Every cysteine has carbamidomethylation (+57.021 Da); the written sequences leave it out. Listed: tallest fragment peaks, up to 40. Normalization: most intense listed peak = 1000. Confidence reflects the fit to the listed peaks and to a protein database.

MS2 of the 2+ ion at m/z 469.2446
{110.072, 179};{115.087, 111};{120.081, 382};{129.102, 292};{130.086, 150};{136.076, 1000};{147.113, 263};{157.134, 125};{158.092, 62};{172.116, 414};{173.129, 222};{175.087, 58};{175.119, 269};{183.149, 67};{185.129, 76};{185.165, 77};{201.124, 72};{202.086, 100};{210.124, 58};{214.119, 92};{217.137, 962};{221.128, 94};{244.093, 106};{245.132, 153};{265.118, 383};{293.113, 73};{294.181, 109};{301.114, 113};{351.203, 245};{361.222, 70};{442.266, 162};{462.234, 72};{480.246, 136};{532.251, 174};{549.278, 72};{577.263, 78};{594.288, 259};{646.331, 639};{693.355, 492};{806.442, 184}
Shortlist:
- MLVNEGFK, 99%
PTMs: none | Monoisotopic mass: 936.4739 Da | Mass error: +0.8 ppm | Explained intensity: 47% | Bonds covered: 7 of 7 | Observed mass: 936.475 Da | Peptide ends: one end was not made by the enzyme | Order not shown by the fragments: none
Marked peaks: 147.113: y1, 294.181: y2, 351.203: y3, 480.246: y4, 594.288: y5, 693.355: y6, 806.442: y7, 245.132: b2, 129.102: y1-H2O, 130.086: y1-NH3, 462.234: y4-H2O, 577.263: y5-NH3, 217.137: a2, 214.119: internal-VN, 244.093: internal-NE, 301.114: internal-NEG, 120.081: imm(F)

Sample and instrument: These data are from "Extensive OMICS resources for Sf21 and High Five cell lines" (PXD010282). Species listed for the study: Spodoptera frugiperda and Trichoplusia ni. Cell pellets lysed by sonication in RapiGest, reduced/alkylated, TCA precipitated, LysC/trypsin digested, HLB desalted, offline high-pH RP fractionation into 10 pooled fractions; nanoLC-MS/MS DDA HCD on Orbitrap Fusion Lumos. Conditions of this sample: strain: Sf21; material: cells; extract: tryptic peptides, high pH reversed-phase prefractionated; method: MaxQuant Andromeda peak list, HCD FTMS. Proteins were cut into peptides with trypsin. Fragment m/z values are singly charged equivalents where a charge could be assigned, and as recorded otherwise.